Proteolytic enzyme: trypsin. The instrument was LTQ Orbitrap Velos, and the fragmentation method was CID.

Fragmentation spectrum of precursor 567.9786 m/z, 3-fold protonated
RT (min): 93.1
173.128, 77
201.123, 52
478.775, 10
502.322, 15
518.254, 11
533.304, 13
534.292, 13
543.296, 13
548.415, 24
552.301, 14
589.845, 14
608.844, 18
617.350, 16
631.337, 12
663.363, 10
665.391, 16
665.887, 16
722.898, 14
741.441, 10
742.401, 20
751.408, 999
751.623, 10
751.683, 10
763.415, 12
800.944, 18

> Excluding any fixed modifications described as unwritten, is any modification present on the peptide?
Yes, this peptide has deamidation on N11.

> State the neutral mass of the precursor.
By the relation M = (m/z − 1.00728) × 3, M is 1700.914 Da.

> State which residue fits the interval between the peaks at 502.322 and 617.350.
The gap is 115.028, which matches asparagine (N) with deamidation, residue mass 115.027.

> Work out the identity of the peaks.
y13^2+ 751.41, a2 173.13, b2 201.12, y13-18^2+ 742.40, y10^2+ 608.84, y14^2+ 800.94, y5 617.35, y11^2+ isotope 665.89, y11^2+ 665.39, y4 502.32, y12^2+ 722.90, y9^2+ 552.30, b10-18^2+ 534.29, b10^2+ 543.30, b9^2+ 478.78

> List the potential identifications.
TVGDLIQKTEN[+0.9840]ELLK
Confidence in the match: confident
Alternatives: -

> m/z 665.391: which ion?
The m/z 665.391 peak is y11^2+, meaning the last 11 residues (LIQKTENELLK), charge 2+.

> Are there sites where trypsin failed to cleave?
After K8; 1 in total.

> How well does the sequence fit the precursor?
From the calculated m/z, 567.9805, an error of -3.3 ppm follows.